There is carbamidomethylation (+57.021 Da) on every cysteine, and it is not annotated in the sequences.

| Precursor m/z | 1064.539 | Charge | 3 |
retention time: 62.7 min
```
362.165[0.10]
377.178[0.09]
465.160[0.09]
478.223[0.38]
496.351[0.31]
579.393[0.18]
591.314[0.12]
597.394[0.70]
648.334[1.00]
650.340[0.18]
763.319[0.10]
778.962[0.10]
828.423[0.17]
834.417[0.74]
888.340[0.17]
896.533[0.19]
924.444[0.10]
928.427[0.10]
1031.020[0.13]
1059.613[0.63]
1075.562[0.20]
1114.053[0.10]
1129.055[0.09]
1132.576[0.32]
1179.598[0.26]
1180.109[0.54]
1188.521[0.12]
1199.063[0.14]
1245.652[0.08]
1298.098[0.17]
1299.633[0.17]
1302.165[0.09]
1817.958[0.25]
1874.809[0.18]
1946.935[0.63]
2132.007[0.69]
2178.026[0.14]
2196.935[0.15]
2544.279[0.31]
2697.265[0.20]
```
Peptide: LLGLVTPTTYPYYDGYEIGQIWGLTSDR
Match probability: 0.90
Mods: none; Molecular formula: C149H219N33O45; Matched intensity: 61%; Neutral mass: 3190.595 Da; Stretches of unproven order: L1-V5, P7-T8, P11-E17, Q20-I21, S26-R28
Fragment matches: {"y3": 377.18, "y4": 478.22, "y5": 591.31, "y6": 648.33, "y7": 834.42, "y9": 1075.56, "y10": 1132.58, "y11": 1245.65, "y20^2+": 1199.06, "y22^2+": 1298.10, "b5": 496.35, "b6": 597.39, "b9": 896.53, "b10": 1059.61, "b17": 1946.94, "b22": 2544.28, "y16-NH3^2+": 928.43, "b6-H2O": 579.39, "internal DGYE": 465.16}

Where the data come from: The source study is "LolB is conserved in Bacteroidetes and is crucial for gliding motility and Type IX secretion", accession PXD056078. The origin of the sample is Flavobacterium johnsoniae. Enzyme: trypsin. MS used: timsTOF Pro.